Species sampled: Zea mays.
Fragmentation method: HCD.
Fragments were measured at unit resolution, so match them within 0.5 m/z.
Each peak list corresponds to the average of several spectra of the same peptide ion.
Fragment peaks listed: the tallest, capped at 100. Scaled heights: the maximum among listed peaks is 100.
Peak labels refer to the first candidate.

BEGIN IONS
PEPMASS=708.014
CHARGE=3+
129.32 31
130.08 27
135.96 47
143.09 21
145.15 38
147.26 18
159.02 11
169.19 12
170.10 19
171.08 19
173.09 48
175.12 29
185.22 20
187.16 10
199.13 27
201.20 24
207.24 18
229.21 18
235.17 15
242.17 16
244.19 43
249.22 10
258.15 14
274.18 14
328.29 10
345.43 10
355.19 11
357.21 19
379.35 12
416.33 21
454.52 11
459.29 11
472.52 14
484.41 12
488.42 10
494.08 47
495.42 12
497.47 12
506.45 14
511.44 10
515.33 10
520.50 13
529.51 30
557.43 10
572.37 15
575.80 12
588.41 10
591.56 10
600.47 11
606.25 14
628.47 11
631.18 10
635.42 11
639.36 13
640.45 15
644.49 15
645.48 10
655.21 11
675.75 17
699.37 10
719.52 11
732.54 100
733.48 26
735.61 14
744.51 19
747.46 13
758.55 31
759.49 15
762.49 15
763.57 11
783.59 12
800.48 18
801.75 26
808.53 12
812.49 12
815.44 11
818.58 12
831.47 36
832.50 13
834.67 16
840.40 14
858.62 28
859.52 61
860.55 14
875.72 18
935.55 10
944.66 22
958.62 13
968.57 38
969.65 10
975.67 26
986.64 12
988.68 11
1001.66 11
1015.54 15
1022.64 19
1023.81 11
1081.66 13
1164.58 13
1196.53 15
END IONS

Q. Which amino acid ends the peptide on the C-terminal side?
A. That is arginine (R).

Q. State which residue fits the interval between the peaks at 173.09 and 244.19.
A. The gap is 71.10, which matches alanine (A), residue mass 71.04.

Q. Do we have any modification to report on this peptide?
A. No, nothing to report.

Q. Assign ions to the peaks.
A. {"y1": 175.12, "y2": 274.18, "y4": 506.45, "y6": 732.54, "y7": 831.47, "y8": 968.57, "y9": 1081.66, "y14^2": 858.62, "y16^2": 975.67, "b2": 173.09, "b3": 244.19, "y3-H2O": 357.21, "a2": 145.15, "y5 or b6": 635.42, "y12^2 or b13^2": 744.51, "Imm-Y": 135.96, "y6 13C": 733.48, "y7 13C": 832.50, "y8 13C": 969.65}

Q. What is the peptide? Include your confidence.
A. TAAYIDQYDLHVPEMTVR
ID confidence: 0.99

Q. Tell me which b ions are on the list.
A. b2 and b3.